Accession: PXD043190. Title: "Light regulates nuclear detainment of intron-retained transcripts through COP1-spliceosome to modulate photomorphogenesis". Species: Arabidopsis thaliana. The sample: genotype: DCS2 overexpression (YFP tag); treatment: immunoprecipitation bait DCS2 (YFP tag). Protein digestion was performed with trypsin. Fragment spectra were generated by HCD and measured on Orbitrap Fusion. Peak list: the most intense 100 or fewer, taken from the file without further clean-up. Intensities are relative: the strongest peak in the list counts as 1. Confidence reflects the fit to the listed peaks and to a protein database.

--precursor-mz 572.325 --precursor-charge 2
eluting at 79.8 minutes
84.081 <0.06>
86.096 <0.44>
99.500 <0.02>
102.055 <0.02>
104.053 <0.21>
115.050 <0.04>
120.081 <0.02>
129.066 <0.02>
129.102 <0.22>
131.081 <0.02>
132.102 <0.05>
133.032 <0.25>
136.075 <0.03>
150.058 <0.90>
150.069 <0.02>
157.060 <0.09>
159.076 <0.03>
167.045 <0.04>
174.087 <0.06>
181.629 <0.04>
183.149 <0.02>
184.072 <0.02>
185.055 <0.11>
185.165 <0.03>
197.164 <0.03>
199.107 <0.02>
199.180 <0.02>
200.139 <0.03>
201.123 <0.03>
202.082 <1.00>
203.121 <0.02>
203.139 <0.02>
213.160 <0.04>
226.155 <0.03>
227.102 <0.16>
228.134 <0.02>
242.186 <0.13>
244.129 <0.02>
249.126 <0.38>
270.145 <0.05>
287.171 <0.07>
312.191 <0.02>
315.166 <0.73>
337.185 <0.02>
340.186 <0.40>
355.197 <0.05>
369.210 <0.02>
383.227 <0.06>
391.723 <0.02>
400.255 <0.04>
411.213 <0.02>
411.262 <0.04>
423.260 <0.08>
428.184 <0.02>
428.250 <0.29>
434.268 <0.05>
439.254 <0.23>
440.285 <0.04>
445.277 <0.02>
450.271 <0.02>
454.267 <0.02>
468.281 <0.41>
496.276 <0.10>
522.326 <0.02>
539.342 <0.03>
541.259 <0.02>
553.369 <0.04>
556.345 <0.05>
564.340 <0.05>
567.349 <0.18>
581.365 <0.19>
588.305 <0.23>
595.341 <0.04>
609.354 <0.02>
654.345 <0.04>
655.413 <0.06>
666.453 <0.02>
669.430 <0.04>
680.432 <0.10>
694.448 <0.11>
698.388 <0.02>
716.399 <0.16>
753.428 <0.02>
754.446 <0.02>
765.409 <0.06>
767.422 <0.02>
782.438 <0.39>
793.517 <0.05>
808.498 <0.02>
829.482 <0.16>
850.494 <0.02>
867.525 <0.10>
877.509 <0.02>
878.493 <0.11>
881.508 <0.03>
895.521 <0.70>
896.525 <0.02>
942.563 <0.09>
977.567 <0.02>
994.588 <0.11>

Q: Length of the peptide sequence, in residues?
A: Number of residues: 10.

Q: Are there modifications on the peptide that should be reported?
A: None.

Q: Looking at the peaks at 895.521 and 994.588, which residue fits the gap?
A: The separation is 99.067, consistent with valine (V) at residue mass 99.068.

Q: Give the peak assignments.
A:
y1: 150.058
y2: 249.126
y5: 588.305
y6: 716.399
y7: 829.482
y8: 942.563
b2: 202.082
b3: 315.166
b4: 428.250
b5: 556.345
b7: 782.438
b7++: 391.723
b8: 895.521
b9: 994.588
y6-H2O: 698.388
b2-H2O: 184.072
b2-NH3: 185.055
b7-NH3: 765.409
b8-H2O: 877.509
b8-NH3: 878.493
b9-NH3: 977.567
a2: 174.087
a3: 287.171
a4: 400.255
a7: 754.446
a8: 867.525
int(IV-CO): 185.165
int(PE-CO): 199.107
int(NI-CO): 200.139
int(IV): 213.160
int(KP): 226.155
int(PE): 227.102
int(NI): 228.134
int(LK): 242.186
int(KPE-H2O): 337.185
int(PEI): 340.186
int(KPE): 355.197
int(PEIV): 439.254
int(LKPE): 468.281
Imm-K-NH3: 84.081
Imm-L/I: 86.096
Imm-E: 102.055
Imm-M: 104.053
b8 iso1: 896.525

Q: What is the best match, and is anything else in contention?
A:
* SNILKPEIVM - 99%

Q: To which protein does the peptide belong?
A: Mannose-1-phosphate guanylyltransferase 1 (CYT1, O22287), residues 352 to 361.

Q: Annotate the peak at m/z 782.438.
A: The identity of the m/z 782.438 peak is b7: the first 7 residues (SNILKPE), charge 1+.

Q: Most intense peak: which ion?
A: m/z 202.082 = b2; the first 2 residues (SN), charge 1+.

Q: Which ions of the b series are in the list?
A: b2, b3, b4, b5, b7, b8 and b9.